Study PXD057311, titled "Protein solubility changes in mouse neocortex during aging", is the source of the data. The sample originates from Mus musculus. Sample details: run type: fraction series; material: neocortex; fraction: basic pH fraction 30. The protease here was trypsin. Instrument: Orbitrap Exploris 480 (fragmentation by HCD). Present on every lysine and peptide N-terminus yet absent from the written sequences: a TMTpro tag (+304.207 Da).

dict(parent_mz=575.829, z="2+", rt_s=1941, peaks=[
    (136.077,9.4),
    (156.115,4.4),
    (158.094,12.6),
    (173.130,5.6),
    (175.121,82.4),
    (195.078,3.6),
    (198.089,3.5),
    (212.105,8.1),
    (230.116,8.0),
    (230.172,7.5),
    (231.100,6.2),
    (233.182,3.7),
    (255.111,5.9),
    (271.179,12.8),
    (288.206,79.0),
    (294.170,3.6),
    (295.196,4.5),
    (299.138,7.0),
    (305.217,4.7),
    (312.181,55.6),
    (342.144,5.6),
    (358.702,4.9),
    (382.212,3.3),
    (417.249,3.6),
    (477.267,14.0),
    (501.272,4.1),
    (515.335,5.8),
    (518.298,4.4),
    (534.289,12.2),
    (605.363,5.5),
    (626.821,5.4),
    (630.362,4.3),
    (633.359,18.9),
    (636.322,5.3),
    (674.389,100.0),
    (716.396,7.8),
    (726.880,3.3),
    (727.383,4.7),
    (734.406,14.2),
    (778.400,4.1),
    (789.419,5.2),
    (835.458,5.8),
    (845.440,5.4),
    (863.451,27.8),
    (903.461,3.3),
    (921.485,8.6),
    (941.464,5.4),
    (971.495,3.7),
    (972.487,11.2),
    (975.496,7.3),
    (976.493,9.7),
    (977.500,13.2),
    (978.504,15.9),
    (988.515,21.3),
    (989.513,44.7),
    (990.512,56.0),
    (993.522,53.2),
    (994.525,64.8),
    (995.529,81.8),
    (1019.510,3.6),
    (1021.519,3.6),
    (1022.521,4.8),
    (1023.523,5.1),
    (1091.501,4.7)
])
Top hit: GDGVTEIR
Chance of being right: 0.99
Molecular formula: C42[13C]7H84N12[15N]2O17
Calculated mass: 1149.6314 Da
Intensity explained: 41%
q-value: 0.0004
Protein: Trafficking protein particle complex subunit 3 (Trappc3, O55013)
Taxon: Mus musculus
Measured neutral mass: 1149.643 Da
Residues the ladder does not order: none
Fragment matches: y1-NH3+ at 158.094, y1+ at 175.121, y2-NH3+ at 271.179, y2+ at 288.206, tag ion at 305.217, y3+ at 417.249, b2+ at 477.267, y4-NH3+ at 501.272, y4+ at 518.298, b3+ at 534.289, a4+ at 605.363, b4+ at 633.359, y6+ at 674.389, b5-H2O+ at 716.396, b5+ at 734.406, y7+ at 789.419, a6+ at 835.458, b6-H2O+ at 845.440, b6+ at 863.451